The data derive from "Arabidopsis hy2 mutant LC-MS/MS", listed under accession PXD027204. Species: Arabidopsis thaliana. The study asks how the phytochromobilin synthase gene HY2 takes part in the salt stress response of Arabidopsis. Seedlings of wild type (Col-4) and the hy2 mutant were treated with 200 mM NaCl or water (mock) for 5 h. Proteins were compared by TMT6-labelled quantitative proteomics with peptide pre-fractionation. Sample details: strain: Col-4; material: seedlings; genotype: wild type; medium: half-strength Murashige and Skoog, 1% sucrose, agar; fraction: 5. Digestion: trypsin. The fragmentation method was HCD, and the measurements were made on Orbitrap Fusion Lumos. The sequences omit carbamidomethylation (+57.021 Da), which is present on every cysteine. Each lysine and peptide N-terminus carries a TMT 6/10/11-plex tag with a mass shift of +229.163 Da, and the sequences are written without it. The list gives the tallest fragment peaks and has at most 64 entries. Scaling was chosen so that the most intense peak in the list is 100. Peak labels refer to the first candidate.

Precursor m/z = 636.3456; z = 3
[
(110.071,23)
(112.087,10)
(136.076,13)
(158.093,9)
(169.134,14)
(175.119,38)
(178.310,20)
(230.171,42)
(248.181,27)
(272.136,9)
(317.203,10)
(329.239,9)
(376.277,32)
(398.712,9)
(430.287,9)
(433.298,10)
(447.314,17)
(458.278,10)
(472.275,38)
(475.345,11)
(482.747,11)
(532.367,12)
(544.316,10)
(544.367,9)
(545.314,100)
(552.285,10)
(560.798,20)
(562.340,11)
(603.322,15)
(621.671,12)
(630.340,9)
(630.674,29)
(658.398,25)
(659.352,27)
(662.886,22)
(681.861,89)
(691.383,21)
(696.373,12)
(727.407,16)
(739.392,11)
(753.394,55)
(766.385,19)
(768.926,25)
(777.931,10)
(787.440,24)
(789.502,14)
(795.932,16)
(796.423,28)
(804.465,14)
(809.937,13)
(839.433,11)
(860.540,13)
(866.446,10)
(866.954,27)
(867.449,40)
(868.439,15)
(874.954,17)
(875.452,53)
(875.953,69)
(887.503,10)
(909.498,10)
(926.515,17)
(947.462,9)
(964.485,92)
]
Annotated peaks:
175.119 → y(1)
603.322 → y(5)
766.385 → y(6)
964.485 → y(8)
482.747 → y(8)^2
560.798 → y(9)^2
681.861 → y(11)^2
317.203 → b(1)
430.287 → b(2)
545.314 → b(3)
658.398 → b(4)
787.440 → b(5)
472.275 → b(6)^2
696.373 → b(10)^2
753.394 → b(11)^2
809.937 → b(12)^2
866.954 → b(13)^2
158.093 → y(1)-NH3
272.136 → y(2)-NH3
947.462 → y(8)-NH3
552.285 → y(9)-NH3^2
926.515 → b(6)-NH3
630.340 → precursor-H2O^3
630.674 → precursor-NH3^3
112.087 → immonium R-NH3
136.076 → immonium Y
230.171 → tag ion
867.449 → b(13)^2 13C
Top candidate: SLDIERPTYSNLNR
Confidence: almost certain
Molecular formula: C79[13C]4H136N23[15N]O27 | Theoretical neutral mass: 1906.0111 Da | Precursor error: +2.0 ppm | Cleavages seen: 12 of 13 | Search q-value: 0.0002 | Neutral mass: 1906.015 Da
Likely also present: LSGGDHIHAGTVVGK (3+), giving y(1) 376.277, y(2) 433.298, y(3) 532.367, y(6) 789.502, y(7) 860.540, b(7) 909.498